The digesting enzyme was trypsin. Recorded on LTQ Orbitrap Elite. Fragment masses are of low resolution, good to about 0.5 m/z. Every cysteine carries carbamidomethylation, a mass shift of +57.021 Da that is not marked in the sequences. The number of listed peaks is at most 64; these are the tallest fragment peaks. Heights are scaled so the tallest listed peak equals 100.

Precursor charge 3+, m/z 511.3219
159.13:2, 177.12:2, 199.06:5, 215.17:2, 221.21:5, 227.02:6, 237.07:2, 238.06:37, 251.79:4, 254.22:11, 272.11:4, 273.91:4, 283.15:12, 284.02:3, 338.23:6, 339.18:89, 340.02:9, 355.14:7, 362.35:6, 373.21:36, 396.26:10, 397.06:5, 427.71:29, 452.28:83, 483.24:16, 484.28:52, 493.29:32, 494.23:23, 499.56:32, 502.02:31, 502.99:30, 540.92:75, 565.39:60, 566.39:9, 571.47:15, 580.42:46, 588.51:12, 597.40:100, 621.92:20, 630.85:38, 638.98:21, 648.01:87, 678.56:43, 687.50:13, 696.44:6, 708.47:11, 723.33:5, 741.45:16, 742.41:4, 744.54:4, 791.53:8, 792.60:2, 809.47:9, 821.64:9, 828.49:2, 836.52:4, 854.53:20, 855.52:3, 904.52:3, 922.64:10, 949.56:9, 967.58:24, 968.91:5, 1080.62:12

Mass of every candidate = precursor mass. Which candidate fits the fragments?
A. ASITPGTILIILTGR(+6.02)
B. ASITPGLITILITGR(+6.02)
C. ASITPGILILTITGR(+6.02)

A, sequence ASITPGTILIILTGR(+6.02).

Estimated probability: 0.99
Marked peaks: 597.40 [b12++], 339.18 [y3], 648.01 [b13++], 452.28 [y4], 540.92 [b11++], 565.39 [y5], 484.28 [b10++], 580.42 [y11++], 678.56 [y6], 630.85 [y12++], 238.06 [y2], 373.21 [b4], 427.71 [b9++], 967.58 [b10], 638.98 [b13-H2O++], 854.53 [b9], 621.92 [y12-H2O++], 741.45 [b8], 571.47 [y11-H2O++], 687.50 [y13++], 283.15 [y5++], 588.51 [b12-H2O++], 1080.62 [b11], 254.22 [b3-H2O], 396.26 [y7++], 566.39 [y5 13C], 949.56 [b10-H2O], 791.53 [y7], 355.14 [b4-H2O], 362.35 [b8-H2O++], 221.21 [y2-NH3], 723.33 [b8-H2O], 836.52 [b9-H2O], 742.41 [b8 13C], 272.11 [b3], 904.52 [y8], 855.52 [b9 13C], 792.60 [y7 13C], 159.13 [b2]